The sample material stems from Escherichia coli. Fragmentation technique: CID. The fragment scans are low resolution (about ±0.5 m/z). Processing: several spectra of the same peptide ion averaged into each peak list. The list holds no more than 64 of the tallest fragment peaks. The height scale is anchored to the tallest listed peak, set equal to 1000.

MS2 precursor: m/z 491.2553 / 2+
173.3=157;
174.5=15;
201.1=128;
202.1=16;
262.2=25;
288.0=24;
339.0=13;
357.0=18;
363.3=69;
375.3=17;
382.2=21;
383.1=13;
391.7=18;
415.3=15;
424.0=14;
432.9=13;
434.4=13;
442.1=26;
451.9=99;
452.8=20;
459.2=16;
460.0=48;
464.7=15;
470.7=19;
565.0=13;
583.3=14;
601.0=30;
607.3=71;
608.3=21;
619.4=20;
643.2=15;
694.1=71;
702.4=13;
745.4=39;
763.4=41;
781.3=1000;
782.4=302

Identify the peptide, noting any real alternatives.
1. TVSSIMTSR [high]

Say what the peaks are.
| m/z | ion |
|---|---|
| 262.2 | y_2 |
| 363.3 | y_3 |
| 607.3 | y_5 |
| 781.3 | y_7 |
| 201.1 | b_2 |
| 288.0 | b_3 |
| 619.4 | b_6 |
| 763.4 | y_7-H2O |
| 382.2 | y_7-H2O^2 |
| 173.3 | a_2 |
| 608.3 | y_5 M+1 |
| 782.4 | y_7 M+1 |

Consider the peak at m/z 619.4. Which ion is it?
The peak at m/z 619.4 is b_6: the first 6 residues (TVSSIM), charge 1+.

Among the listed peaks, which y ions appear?
y2, y3, y5 and y7.